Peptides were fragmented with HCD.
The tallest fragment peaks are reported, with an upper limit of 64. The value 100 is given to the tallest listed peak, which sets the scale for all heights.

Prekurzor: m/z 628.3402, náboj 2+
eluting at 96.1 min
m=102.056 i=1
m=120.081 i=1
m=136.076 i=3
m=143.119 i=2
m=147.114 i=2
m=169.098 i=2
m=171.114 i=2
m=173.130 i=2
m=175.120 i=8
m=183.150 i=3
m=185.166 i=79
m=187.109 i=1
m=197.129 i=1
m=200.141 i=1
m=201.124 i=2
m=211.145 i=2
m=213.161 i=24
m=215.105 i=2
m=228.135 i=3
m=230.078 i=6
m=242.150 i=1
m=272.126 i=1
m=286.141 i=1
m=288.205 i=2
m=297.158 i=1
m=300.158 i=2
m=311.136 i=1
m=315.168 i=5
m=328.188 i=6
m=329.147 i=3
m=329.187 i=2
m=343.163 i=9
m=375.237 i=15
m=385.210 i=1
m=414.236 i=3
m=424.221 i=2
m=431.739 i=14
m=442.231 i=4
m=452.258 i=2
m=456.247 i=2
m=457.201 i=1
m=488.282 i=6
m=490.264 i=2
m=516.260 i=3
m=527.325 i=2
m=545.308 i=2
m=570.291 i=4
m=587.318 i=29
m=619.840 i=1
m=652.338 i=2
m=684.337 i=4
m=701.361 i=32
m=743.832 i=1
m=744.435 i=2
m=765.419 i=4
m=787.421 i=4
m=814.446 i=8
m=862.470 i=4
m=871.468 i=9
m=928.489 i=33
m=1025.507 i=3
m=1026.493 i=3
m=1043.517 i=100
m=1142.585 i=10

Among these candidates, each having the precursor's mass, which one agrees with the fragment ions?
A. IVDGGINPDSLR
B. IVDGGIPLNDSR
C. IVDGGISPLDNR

IVDGGINPDSLR, option A. b and y ion matches: 15 for A, 11 for B and 11 for C.

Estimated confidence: confident, 99%
Identified fragments: 143.12 is internal GI-CO, 171.11 is internal GI, 173.13 is internal SL-CO, 175.12 is y1, 185.17 is a2, 187.11 is internal VD-CO, 200.14 is internal IN-CO, 201.12 is internal SL, 213.16 is b2, 215.11 is internal VD, 228.14 is internal IN, 230.08 is internal DGG, 272.13 is internal VDG, 288.21 is y2, 328.19 is b3, 329.15 is internal VDGG, 343.16 is internal DGGI, 375.24 is y3, 385.21 is b4, 414.24 is a5, 424.22 is b5-H2O, 442.23 is b5, 490.26 is y4, 570.29 is y5-NH3, 587.32 is y5, 652.34 is b7-NH3, 684.34 is y6-NH3, 701.36 is y6, 814.45 is y7, 871.47 is y8, 928.49 is y9, 1025.51 is y10-H2O, 1026.49 is y10-NH3, 1043.52 is y10, 1142.59 is y11